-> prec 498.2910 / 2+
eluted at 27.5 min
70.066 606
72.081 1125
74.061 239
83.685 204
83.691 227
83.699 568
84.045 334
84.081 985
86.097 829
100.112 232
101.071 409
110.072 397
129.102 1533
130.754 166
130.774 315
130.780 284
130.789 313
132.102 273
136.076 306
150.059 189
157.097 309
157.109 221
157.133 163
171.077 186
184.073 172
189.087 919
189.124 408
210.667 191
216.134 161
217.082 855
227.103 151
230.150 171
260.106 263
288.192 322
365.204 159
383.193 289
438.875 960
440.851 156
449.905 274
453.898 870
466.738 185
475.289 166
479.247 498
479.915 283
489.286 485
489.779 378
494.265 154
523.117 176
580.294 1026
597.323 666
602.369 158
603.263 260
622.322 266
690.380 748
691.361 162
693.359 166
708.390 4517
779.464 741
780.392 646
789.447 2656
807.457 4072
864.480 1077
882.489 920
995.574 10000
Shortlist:
  RHANTKVGL: 0.99
Mods: none; Formula: C42H74N16O12; Precursor mass error: +0.2 ppm; Explained intensity: 70%; Source protein: Collagen alpha-3(VI) chain (COL6A3, P12111); Location: 1715-1723; Species: Homo sapiens; Residues whose order the peaks leave open: R1-A3
Interpreted peaks: y1 (132.102), y2 (189.124), y3 (288.192), b3 (365.204), b4 (479.247), b5 (580.294), b6 (708.390), b7 (807.457), b8 (864.480), b6-H2O (690.380), b6-NH3 (691.361), b7-H2O (789.447), a7 (779.464), parent-H2O^2 (489.286), parent-NH3^2 (489.779), parent (995.574), internal VG-CO (129.102), internal VG (157.097), internal TK (230.150), immonium V (72.081), immonium T (74.061), immonium K-NH3 (84.081), immonium L/I (86.097), immonium H (110.072)

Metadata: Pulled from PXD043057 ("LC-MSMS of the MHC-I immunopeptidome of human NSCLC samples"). The sample was taken from Homo sapiens. Sample conditions: material: lung tumor tissue; clinical group: non-small cell lung carcinoma; extract: MHC class I immunoprecipitation (W6/32), eluted peptides. Digestion protocol: none (no protease). What were the spectra measured on? orbitrap.